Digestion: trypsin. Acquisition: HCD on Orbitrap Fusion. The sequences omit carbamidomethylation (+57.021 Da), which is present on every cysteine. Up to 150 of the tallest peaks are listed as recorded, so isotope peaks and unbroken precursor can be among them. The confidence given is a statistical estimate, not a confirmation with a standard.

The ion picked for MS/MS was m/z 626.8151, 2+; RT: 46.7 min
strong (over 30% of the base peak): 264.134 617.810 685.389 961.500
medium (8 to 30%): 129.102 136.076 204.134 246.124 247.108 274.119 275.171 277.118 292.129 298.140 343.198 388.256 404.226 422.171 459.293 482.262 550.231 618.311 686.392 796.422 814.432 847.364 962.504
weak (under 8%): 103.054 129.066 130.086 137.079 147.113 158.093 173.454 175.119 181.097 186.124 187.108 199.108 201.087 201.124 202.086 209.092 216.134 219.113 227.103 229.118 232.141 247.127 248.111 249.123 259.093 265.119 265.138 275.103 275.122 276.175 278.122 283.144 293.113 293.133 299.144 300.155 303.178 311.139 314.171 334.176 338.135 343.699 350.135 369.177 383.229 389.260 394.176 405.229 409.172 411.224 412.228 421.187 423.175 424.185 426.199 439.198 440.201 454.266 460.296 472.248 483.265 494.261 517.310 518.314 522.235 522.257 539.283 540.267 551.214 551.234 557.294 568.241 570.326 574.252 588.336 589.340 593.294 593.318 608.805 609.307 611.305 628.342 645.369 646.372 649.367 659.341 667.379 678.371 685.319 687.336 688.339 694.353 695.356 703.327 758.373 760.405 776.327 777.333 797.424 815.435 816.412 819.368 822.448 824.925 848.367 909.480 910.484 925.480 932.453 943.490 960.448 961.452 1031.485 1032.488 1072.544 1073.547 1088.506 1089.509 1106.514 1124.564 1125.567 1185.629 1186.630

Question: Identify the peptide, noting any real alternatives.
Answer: QYFEPEALAGK (99%)

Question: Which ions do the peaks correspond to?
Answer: [(129.066, "AG internal"), (129.102, "y(1)-H2O"), (130.086, "y(1)-NH3"), (136.076, "immonium Y"), (137.079, "immonium Y+i"), (147.113, "y(1)"), (186.124, "y(2)-H2O"), (187.108, "y(2)-NH3"), (199.108, "EP-CO internal"), (201.087, "EA internal"), (204.134, "y(2)"), (209.092, "EP-H2O internal"), (227.103, "EP internal"), (249.123, "FE-CO internal"), (264.134, "a(2)"), (265.138, "a(2)+i"), (274.119, "b(2)-H2O"), (275.103, "b(2)-NH3"), (275.122, "b(2)-H2O+i"), (275.171, "y(3)"), (276.175, "y(3)+i"), (277.118, "FE internal"), (278.122, "FE internal+i"), (283.144, "YF-CO internal"), (292.129, "b(2)"), (293.133, "b(2)+i"), (298.140, "PEA internal"), (299.144, "PEA internal+i"), (311.139, "YF internal"), (314.171, "EAL internal"), (343.198, "y(7)²⁺"), (343.699, "y(7)²⁺+i"), (388.256, "y(4)"), (389.260, "y(4)+i"), (411.224, "PEAL internal"), (412.228, "PEAL internal+i"), (421.187, "b(3)-H2O"), (422.171, "b(3)-NH3"), (423.175, "b(3)-NH3+i"), (439.198, "b(3)"), (440.201, "b(3)+i"), (459.293, "y(5)"), (460.296, "y(5)+i"), (472.248, "y(9)-H2O²⁺"), (482.262, "PEALA internal"), (483.265, "PEALA internal+i"), (539.283, "PEALAG internal"), (550.231, "b(4)-H2O"), (551.214, "b(4)-NH3"), (551.234, "b(4)-H2O+i"), (568.241, "b(4)"), (570.326, "y(6)-H2O"), (588.336, "y(6)"), (589.340, "y(6)+i"), (617.810, "parent-H2O²⁺"), (618.311, "parent-H2O²⁺+i"), (667.379, "y(7)-H2O"), (685.389, "y(7)"), (686.392, "y(7)+i"), (776.327, "b(6)-H2O"), (777.333, "b(6)-H2O+i"), (796.422, "y(8)-H2O"), (797.424, "y(8)-H2O+i"), (814.432, "y(8)"), (815.435, "y(8)+i"), (847.364, "b(7)-H2O"), (848.367, "b(7)-H2O+i"), (943.490, "y(9)-H2O"), (960.448, "b(8)-H2O"), (961.452, "b(8)-H2O+i"), (961.500, "y(9)"), (962.504, "y(9)+i"), (1031.485, "b(9)-H2O"), (1032.488, "b(9)-H2O+i"), (1088.506, "b(10)-H2O"), (1089.509, "b(10)-H2O+i"), (1106.514, "b(10)"), (1124.564, "y(10)"), (1125.567, "y(10)+i")]

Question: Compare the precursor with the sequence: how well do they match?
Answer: The m/z should be 626.8141 in theory, so the error is +1.7 ppm.

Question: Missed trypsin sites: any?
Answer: The peptide contains none.